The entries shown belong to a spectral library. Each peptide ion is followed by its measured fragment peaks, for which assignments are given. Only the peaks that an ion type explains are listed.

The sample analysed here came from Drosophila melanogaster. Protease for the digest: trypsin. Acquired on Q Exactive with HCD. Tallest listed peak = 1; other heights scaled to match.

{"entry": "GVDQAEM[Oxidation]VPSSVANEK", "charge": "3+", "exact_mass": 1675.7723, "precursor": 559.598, "mz": [101.071, 102.055, 129.102, 130.087, 147.113, 157.097, 185.092, 187.107, 244.092, 258.145, 272.124, 277.086, 315.129, 348.122, 390.200, 416.214, 461.235, 647.337, 734.368, 813.407, 831.419], "abundance": [0.12, 0.10, 1.00, 0.12, 0.16, 0.35, 0.14, 0.08, 0.26, 0.08, 0.11, 0.10, 0.10, 0.18, 0.14, 0.23, 0.24, 0.17, 0.25, 0.09, 0.67], "assignment": ["Imm-Q", "Imm-E", "a2", "y1-17", "y1", "b2", "internal PS", "internal SV", "internal DQ", "y2-18", "b3", "internal EM[Oxidation]", "internal DQA", "internal AEM[Oxidation]", "y3", "y8(2+)", "y4", "y6", "y7", "y8-18", "y8"]}
ID confidence: 99%